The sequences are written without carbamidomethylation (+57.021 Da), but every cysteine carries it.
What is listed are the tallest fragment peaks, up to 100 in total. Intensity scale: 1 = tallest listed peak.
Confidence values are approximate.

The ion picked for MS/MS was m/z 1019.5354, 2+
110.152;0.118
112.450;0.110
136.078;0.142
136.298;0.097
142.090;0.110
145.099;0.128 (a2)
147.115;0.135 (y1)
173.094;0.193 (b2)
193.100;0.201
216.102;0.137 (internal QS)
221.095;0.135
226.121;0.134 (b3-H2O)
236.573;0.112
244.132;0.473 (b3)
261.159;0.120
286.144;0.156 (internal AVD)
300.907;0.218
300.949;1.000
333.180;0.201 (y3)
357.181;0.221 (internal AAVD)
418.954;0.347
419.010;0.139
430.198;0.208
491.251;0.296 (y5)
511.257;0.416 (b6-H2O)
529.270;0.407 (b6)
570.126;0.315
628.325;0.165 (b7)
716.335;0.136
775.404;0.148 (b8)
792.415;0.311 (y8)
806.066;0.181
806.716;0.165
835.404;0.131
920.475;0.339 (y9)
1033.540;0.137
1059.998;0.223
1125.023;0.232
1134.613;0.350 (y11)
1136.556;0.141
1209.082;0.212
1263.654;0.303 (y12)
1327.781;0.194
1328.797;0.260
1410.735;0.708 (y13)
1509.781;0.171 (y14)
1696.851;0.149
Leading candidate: TAAVDAVFETIQSTLSAGEK
Confidence in the match: 0.99
Mods: none | Mass error: +14.5 ppm | Share of listed intensity explained: 49% | Observed mass: 2037.056 Da

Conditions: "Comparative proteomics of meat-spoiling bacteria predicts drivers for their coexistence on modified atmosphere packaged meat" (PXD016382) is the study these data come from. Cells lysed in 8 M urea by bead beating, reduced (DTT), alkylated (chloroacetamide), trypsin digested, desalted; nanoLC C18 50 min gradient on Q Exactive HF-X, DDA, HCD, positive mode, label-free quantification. The sample: material: bacterial cells; medium: meat simulation medium; time: exponential growth phase. The sample was digested using trypsin. MS/MS on Q Exactive HF-X, fragmentation by HCD.